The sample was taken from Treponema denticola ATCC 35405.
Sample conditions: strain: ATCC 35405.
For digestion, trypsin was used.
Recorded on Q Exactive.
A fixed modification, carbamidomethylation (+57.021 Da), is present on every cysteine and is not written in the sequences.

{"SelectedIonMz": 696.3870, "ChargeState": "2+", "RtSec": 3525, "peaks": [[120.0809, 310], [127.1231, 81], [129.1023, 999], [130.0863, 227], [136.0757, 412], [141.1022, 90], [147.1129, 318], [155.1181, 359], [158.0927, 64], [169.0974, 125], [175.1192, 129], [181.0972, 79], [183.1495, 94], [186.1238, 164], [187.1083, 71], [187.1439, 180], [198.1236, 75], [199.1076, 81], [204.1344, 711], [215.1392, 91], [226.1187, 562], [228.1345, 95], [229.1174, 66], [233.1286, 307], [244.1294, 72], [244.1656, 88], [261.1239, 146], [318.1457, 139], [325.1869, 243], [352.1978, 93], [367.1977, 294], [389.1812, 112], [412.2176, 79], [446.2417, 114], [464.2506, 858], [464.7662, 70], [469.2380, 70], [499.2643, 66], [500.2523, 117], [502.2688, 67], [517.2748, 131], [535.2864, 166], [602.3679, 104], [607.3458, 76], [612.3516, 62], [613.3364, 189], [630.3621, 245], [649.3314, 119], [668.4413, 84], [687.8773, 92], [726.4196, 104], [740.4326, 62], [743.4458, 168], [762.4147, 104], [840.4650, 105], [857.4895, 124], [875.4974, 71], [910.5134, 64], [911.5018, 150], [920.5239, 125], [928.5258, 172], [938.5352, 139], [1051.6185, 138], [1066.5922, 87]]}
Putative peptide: [Delta:H(2)C(2)]-KGGTFLLNAPYGK
Confidence: 0.85
Competing matches: none close
Precursor error: -1.0 ppm; Matched intensity: 75%; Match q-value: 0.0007; Protein: Pyruvate ferredoxin/flavodoxin oxidoreductase family protein (TDE_0665, Q73PY0); Position in protein: 514-526; Organism: Treponema denticola; Neutral mass: 1390.759 Da; Order not shown by the fragments: G2-F5
Identified fragments: imm F at 120.08 | a1 at 127.12 | y1-H2O at 129.10 | y1-NH3 at 130.09 | imm Y at 136.08 | int AP-CO at 141.10 | y1 at 147.11 | b1 at 155.12 | int AP at 169.10 | y2-H2O at 186.12 | y2-NH3 at 187.11 | y2 at 204.13 | int LN at 228.13 | int PY-CO at 233.13 | int PY at 261.12 | int PYG at 318.15 | b4-H2O at 352.20 | y3 at 367.20 | int APYG at 389.18 | y4-H2O at 446.24 | y4 at 464.25 | b9²⁺ at 464.77 | b5-H2O at 499.26 | b5-NH3 at 500.25 | b5 at 517.27 | y5 at 535.29 | a6 at 602.37 | b6-H2O at 612.35 | b6-NH3 at 613.34 | b6 at 630.36 | y6 at 649.33 | prec-NH3²⁺ at 687.88 | b7-NH3 at 726.42 | b7 at 743.45 | y7 at 762.41 | b8-NH3 at 840.47 | b8 at 857.49 | y8 at 875.50 | b9-H2O at 910.51 | b9-NH3 at 911.50 | b9 at 928.53